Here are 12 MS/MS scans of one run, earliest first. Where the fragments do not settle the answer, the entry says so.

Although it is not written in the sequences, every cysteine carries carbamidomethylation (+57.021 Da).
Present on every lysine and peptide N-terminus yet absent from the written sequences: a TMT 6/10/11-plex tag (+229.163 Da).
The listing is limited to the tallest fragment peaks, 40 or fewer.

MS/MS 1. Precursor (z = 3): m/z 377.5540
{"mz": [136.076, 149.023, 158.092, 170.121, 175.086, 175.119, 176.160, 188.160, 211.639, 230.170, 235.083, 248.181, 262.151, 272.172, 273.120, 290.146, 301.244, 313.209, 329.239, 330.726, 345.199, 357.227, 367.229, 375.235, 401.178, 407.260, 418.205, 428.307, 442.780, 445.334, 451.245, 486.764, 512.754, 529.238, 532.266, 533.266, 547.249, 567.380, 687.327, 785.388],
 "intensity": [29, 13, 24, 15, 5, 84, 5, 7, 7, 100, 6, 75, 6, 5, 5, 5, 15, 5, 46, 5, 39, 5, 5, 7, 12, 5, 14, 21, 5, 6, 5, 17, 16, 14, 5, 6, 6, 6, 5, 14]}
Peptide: VVREQDR (0.98)
Modifications: only the fixed ones
Monoisotopic mass: 1129.6407 Da
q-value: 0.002
Species: Homo sapiens
Observed mass: 1129.640 Da
Order not fixed by the main ion series: none
Assignments: 175.12 y1; 290.15 y2; 418.21 y3; 547.25 y4; 329.24 b1; 428.31 b2; 357.23 b4++; 158.09 y1-NH3; 273.12 y2-NH3; 401.18 y3-NH3; 529.24 y4-H2O; 785.39 y6-NH3; 567.38 b3-NH3; 301.24 a1; 230.17 cleaved tag

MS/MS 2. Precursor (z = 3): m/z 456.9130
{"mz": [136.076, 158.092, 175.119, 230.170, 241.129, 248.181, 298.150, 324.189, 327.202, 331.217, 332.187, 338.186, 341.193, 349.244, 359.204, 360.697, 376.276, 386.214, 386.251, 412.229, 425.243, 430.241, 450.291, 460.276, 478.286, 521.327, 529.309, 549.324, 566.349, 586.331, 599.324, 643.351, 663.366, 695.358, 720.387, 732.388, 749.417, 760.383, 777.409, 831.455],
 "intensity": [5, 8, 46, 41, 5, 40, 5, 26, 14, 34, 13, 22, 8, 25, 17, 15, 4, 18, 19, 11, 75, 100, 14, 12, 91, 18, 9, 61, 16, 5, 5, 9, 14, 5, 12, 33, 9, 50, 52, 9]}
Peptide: unassigned
Observed mass: 1367.717 Da

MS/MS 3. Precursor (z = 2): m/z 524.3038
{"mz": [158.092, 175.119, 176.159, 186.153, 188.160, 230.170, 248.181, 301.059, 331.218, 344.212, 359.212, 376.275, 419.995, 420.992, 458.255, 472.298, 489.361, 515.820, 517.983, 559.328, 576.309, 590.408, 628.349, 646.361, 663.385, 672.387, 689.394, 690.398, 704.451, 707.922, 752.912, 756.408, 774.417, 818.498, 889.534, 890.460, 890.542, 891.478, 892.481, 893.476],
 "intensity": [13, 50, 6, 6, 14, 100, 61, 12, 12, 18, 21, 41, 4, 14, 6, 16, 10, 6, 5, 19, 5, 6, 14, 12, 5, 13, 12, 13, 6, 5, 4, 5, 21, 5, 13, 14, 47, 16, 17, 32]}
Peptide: ELSSQVR (0.90)
Modifications: only the fixed ones
Monoisotopic mass: 1046.5923 Da
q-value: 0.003
Species: Homo sapiens
Observed mass: 1046.593 Da
Order not fixed by the main ion series: none
Assignments: 175.12 y1; 576.31 y5; 689.39 y6; 359.21 b1; 472.30 b2; 559.33 b3; 646.36 b4; 774.42 b5; 158.09 y1-NH3; 628.35 b4-H2O; 756.41 b5-H2O; 331.22 a1; 230.17 cleaved tag

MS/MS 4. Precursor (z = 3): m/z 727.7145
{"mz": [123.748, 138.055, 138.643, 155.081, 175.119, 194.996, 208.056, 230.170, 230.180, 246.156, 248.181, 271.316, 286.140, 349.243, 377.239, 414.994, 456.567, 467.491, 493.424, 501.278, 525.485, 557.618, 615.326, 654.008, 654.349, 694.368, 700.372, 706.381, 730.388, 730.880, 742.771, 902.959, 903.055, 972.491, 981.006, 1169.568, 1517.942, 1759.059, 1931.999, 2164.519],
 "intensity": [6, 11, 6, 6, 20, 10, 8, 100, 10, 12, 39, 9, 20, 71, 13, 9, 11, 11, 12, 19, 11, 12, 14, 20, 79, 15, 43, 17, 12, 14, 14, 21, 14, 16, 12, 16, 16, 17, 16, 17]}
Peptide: unidentified
Observed mass: 2180.122 Da

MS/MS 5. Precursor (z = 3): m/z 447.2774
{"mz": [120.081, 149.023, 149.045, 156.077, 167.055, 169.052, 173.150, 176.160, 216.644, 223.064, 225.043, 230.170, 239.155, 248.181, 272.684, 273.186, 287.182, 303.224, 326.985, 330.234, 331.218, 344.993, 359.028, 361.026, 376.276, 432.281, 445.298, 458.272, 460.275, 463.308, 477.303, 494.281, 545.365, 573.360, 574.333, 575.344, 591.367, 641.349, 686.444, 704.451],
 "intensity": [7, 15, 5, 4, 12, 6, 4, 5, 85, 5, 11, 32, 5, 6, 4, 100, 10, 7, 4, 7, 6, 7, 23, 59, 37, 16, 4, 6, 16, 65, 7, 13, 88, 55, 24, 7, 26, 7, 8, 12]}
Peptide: no confident match
Observed mass: 1338.810 Da

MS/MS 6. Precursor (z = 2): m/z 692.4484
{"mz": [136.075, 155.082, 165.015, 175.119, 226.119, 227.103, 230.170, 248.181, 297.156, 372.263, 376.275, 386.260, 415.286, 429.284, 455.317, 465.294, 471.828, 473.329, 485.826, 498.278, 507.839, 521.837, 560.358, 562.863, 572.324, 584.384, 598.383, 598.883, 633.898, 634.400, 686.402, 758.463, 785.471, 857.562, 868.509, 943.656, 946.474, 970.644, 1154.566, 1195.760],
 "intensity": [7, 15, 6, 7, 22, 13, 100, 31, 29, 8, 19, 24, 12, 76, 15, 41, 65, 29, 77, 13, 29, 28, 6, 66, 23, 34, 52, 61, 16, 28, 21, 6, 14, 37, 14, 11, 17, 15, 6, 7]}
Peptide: unidentified
Observed mass: 1382.882 Da

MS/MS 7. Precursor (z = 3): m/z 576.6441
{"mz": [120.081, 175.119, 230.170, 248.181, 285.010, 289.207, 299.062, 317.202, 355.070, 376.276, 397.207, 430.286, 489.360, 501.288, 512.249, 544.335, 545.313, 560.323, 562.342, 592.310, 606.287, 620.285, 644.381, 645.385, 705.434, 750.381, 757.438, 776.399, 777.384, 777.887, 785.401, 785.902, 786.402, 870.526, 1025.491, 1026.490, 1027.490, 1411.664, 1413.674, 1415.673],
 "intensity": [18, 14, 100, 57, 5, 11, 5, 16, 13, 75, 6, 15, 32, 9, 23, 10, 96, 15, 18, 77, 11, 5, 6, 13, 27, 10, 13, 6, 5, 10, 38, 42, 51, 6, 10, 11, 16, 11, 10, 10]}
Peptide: unidentified
Observed mass: 1726.910 Da

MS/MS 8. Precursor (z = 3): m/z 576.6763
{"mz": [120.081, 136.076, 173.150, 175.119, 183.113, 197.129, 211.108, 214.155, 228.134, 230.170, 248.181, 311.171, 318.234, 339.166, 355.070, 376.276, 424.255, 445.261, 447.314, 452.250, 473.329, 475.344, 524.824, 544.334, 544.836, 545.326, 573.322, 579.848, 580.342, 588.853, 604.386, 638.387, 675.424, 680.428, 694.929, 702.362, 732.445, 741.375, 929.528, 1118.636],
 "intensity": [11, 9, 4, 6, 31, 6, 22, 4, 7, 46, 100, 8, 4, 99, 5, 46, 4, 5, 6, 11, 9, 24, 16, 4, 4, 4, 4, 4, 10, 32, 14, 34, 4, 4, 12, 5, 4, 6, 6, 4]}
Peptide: none found
Observed mass: 1727.007 Da

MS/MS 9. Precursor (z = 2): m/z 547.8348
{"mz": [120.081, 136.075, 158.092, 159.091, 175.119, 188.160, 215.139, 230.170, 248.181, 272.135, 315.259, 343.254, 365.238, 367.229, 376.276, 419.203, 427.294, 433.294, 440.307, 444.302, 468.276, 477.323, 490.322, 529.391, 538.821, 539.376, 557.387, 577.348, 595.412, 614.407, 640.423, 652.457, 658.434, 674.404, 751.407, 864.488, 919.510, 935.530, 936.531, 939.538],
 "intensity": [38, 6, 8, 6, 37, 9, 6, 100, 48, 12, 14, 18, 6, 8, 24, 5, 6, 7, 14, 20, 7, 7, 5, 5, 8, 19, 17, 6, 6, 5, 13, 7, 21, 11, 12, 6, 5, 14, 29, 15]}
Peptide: not identified
Observed mass: 1093.655 Da

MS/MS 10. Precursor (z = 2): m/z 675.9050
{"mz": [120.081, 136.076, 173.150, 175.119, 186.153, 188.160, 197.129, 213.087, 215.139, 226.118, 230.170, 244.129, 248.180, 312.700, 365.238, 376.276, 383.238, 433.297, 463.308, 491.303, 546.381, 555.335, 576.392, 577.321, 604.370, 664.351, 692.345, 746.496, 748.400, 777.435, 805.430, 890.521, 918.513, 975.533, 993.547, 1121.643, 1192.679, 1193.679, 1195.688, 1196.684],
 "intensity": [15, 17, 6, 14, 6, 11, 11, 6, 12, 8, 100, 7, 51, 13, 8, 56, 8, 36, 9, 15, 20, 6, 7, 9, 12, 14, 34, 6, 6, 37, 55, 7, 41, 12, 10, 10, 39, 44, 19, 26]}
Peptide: SLM[+15.9949]DIIGK (0.60); something else (0.40)
Observed mass: 1349.795 Da
Assignments: 376.28 y1; 433.30 y2; 546.38 y3; 577.32 b3; 692.35 b4; 805.43 b5; 918.51 b6; 975.53 b7; 664.35 a4; 777.44 a5; 890.52 a6; 230.17 cleaved tag

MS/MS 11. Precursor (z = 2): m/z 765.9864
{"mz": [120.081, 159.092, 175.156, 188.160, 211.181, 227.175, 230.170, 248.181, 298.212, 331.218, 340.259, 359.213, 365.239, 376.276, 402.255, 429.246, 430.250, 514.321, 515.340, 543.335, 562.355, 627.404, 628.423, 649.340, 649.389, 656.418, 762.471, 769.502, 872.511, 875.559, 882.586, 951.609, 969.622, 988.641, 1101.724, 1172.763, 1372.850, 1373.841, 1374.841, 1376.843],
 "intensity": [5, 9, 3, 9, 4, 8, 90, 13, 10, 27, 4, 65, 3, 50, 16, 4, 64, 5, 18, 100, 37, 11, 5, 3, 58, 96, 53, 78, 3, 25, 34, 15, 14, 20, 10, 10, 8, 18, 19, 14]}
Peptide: EALLLLSWK (0.99)
Modifications: only the fixed ones
Monoisotopic mass: 1529.9587 Da
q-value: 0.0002
Species: Homo sapiens
Observed mass: 1529.958 Da
Order not fixed by the main ion series: none
Assignments: 376.28 y1; 562.36 y2; 649.39 y3; 762.47 y4; 875.56 y5; 988.64 y6; 1101.72 y7; 1172.76 y8; 359.21 b1; 430.25 b2; 543.34 b3; 656.42 b4; 769.50 b5; 882.59 b6; 969.62 b7; 951.61 b7-H2O; 331.22 a1; 402.26 a2; 515.34 a3; 628.42 a4; 227.18 internal LL; 298.21 internal ALL; 340.26 internal LLL; 159.09 immonium W; 230.17 cleaved tag

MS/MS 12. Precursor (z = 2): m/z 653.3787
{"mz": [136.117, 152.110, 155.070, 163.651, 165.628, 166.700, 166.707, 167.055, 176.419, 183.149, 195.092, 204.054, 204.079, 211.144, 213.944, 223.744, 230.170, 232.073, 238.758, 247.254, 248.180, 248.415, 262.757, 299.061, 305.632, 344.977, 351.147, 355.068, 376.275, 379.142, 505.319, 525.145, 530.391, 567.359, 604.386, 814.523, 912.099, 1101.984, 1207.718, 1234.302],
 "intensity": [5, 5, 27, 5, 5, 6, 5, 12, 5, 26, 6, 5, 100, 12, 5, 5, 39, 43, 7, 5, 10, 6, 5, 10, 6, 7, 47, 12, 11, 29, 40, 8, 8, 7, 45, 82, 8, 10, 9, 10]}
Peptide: no reliable match
Observed mass: 1304.743 Da

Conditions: The sample comes from Homo sapiens. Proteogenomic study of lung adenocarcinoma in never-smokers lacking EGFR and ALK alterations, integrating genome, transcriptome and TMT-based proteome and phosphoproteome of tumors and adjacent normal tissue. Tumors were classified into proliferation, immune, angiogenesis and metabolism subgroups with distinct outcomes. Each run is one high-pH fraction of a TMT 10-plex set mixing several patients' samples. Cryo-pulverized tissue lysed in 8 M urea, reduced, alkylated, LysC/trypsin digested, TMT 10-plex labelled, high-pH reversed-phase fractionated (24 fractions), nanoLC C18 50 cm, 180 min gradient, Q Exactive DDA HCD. Recorded for this sample: material: lung tissue; clinical group: never-smoker lung adenocarcinoma without EGFR or ALK alteration; extract: tryptic peptides, high-pH reversed-phase fraction, global proteome; fraction: 3. Proteins were proteolysed with trypsin. Acquisition details: instrument Q Exactive, fragmentation HCD.